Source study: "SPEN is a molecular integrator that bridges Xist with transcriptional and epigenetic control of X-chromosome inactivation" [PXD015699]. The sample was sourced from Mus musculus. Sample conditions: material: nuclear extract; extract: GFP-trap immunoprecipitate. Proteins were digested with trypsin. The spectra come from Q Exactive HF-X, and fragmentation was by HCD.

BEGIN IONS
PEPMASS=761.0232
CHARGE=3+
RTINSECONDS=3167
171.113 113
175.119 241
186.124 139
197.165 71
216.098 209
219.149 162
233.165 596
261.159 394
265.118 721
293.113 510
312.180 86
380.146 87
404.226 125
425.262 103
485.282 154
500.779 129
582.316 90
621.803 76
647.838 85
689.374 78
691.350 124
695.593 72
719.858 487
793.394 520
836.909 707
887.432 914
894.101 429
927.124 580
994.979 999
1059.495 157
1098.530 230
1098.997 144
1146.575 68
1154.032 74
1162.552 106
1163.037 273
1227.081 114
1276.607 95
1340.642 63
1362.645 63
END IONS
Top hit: YESQTSFGSMYPTRIEGATR
Confidence: very high
Other contenders: none
Chemical formula: C98H149N27O34S | Calculated monoisotopic mass: 2280.0481 Da | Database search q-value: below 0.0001 | Observed mass: 2280.048 Da
Annotation:
* 175.119 = y1
* 404.226 = y4
* 500.779 = y9 2+
* 582.316 = y10 2+
* 647.838 = y11 2+
* 691.350 = y12 2+
* 719.858 = y13 2+
* 793.394 = y14 2+
* 836.909 = y15 2+
* 887.432 = y16 2+
* 994.979 = y18 2+
* 1059.495 = y19 2+
* 293.113 = b2
* 380.146 = b3
* 265.118 = a2
* 216.098 = internal-SQ